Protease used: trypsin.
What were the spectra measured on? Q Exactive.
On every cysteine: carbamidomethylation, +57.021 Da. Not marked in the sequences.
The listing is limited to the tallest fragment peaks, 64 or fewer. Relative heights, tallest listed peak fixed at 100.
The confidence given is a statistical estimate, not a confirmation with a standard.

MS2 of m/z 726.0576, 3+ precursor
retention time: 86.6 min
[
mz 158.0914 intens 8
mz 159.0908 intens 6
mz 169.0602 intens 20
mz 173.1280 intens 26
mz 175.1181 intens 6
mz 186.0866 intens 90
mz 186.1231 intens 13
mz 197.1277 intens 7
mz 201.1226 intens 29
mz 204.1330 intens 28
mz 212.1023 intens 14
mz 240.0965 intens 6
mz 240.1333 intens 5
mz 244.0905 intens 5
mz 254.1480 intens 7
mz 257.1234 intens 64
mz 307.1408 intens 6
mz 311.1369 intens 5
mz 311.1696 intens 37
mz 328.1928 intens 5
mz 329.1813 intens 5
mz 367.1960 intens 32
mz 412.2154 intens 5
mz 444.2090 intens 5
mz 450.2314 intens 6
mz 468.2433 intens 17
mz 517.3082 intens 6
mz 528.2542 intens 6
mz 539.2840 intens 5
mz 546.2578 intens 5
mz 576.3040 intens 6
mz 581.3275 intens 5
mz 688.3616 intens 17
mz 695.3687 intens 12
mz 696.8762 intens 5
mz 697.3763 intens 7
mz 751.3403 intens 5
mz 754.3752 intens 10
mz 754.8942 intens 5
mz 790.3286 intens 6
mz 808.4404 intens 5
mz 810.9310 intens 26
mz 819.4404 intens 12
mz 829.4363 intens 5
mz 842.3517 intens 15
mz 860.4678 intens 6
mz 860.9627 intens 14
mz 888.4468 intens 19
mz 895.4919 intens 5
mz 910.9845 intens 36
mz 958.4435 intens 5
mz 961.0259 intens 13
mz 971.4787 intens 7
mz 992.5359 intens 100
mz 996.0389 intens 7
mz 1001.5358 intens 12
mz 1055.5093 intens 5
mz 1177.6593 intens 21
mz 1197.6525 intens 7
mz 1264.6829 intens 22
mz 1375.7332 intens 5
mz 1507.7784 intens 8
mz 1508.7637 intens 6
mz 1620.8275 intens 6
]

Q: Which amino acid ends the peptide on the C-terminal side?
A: Lysine (K).

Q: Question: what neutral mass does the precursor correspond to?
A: The m/z less the proton mass (1.00728), all multiplied by 3, is 2175.151 Da.

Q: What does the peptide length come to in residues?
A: It has 21 residues.

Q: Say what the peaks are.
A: {"204.1330": "y2 +GK", "367.1960": "y3 +Y", "468.2433": "y4 +T", "581.3275": "y5 +L", "695.3687": "y6 +N", "895.4919": "y8 +SL", "992.5359": "y9 +P", "1177.6593": "y11 +GK", "1264.6829": "y12 +S", "696.8762": "y13(2+) +Q", "1507.7784": "y14 +D", "810.9310": "y15(2+) +L", "860.4678": "y16(2+) +V", "910.9845": "y17(2+) +T", "996.0389": "y19(2+) +AV", "186.0866": "b2 +AN", "257.1234": "b3 +A", "186.1231": "y2-H2O", "450.2314": "y4-H2O", "688.3616": "y13-NH3(2+)", "169.0602": "b2-NH3", "240.0965": "b3-NH3", "539.2840": "b6-NH3", "158.0914": "a2", "173.1280": "internal VT-CO", "201.1226": "internal VT", "244.0905": "internal DQ", "311.1696": "internal NLT-H2O", "329.1813": "internal NLT", "412.2154": "internal PSLN", "444.2090": "internal LDQS", "697.3763": "y13(2+)+i"}

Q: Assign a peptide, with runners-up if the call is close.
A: ANAVTVLDQSGKPSLNLTYGK
Confidence: 99%

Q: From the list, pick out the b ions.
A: b2 and b3.